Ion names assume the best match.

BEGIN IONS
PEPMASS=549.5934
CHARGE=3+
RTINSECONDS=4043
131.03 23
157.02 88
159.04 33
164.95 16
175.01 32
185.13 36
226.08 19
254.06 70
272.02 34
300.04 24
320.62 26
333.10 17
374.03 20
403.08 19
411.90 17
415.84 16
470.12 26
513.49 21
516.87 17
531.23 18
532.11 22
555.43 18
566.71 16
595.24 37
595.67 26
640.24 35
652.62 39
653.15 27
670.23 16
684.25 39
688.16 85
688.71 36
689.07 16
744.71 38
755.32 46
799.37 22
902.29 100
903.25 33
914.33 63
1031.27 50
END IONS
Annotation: y7 = 902.29, y1-H2O = 157.02, y12²⁺ = 688.16, b3-H2O = 254.06, y8 = 1031.27, y6 = 755.32, y11²⁺ = 652.62, y13²⁺ = 744.71, y10²⁺ = 595.24, y5 = 640.24, b3 = 272.02, b2 = 159.04, y7 13C = 903.25, y1 = 175.01, y5²⁺ = 320.62, b7-H2O²⁺ or b7-NH3²⁺ = 300.04, a2 = 131.03, y9²⁺ = 566.71
Call: GTLADGTEFDSSYKR
P(correct): 0.99
Formula: C70H107N19O27 | Calculated monoisotopic mass: 1645.7584 Da | Precursor mass error: -0.0 ppm | Intensity explained: 60% | Backbone bonds with an ion: 10 of 14 | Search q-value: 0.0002 | Measured neutral mass: 1645.758 Da | Order not shown by the fragments: G1-T2, S11-K14

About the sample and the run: In terms of species, the sample is from Cupriavidus necator H16. Sample conditions: strain: H16 (ATCC 17699); material: cell pellet; medium: defined minimal medium DSM 55 modified. The protein sample was treated with trypsin for digestion. Instrument used: Orbitrap Fusion Lumos. Fragment masses are of low resolution, good to about 0.5 m/z.